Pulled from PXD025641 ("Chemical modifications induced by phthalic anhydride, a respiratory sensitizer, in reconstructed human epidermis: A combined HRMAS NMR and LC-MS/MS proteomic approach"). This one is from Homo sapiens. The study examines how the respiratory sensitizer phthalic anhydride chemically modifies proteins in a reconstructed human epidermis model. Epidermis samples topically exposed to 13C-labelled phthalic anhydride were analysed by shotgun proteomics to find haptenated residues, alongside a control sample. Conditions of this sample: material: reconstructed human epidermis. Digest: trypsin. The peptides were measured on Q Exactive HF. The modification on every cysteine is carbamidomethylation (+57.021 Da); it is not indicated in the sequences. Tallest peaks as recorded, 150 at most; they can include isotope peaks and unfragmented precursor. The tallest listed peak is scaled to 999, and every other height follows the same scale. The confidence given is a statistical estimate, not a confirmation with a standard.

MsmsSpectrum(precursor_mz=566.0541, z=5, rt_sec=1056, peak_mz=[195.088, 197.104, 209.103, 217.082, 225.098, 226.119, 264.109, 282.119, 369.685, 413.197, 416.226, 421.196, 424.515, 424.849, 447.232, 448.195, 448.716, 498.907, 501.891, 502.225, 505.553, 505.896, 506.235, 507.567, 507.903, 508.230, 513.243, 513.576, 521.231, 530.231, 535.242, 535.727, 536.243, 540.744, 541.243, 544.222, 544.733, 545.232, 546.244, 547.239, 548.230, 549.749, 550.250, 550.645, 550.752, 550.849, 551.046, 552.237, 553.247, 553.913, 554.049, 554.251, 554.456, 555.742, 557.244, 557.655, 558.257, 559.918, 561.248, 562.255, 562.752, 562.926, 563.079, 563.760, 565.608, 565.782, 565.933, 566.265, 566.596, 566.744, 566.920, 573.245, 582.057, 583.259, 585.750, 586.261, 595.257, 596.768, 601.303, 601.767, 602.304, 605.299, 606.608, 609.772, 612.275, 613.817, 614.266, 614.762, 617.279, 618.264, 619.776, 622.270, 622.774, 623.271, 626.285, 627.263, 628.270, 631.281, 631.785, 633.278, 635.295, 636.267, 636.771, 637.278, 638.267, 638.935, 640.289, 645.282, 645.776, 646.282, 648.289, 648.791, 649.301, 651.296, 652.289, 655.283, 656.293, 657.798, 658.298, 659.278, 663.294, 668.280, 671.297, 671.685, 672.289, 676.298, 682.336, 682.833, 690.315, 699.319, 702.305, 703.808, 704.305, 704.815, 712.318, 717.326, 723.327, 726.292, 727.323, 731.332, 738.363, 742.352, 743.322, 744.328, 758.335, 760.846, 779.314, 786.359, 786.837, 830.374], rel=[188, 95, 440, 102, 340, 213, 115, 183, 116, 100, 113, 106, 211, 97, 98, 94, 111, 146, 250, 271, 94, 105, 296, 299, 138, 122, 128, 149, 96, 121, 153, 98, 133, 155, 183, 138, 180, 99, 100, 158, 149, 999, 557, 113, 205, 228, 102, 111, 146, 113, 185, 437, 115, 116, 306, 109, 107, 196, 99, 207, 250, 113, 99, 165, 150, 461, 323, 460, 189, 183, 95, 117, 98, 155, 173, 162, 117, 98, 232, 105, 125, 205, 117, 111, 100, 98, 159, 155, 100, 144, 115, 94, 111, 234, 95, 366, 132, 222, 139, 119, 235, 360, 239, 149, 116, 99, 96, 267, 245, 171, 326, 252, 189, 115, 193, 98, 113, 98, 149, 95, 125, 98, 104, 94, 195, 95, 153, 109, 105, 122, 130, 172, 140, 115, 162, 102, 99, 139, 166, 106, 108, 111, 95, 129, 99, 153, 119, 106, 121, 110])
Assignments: 416.23 y_4, 601.30 y_6, 738.36 y_7, 369.69 y_7 2+, 413.20 y_8 2+, 448.72 y_9 2+, 506.24 y_10 2+, 549.75 y_11 2+, 513.24 y_15 3+, 626.29 y_18 3+, 282.12 b_3, 726.29 b_7, 544.22 b_10 2+, 645.28 b_12 2+, 505.55 b_14 3+, 540.74 y_11-H2O 2+, 541.24 y_11-NH3 2+, 619.78 y_12-NH3 2+, 648.29 y_13-NH3 2+, 712.32 y_14-NH3 2+, 760.85 y_15-NH3 2+, 264.11 b_3-H2O, 585.75 b_11-H2O 2+, 636.27 b_12-H2O 2+, 513.58 y_15 3+ 13C, 550.25 y_11 2+ 13C, 550.75 y_11 2+ 13C2, 602.30 y_6 13C, 636.77 b_12-H2O 2+ 13C, 637.28 b_12-H2O 2+ 13C2, 648.79 y_13-NH3 2+ 13C
First choice: SGHSGYHHSHTTPQGR(cit)SDASHGQSGPR
Confidence: 0.80
Not ruled out: SGHSGYHHSHTTPQ(deam)GRSDASHGQSGPR [0.05]; anything else [0.15]
Species: Homo sapiens
Precursor neutral mass: 2825.234 Da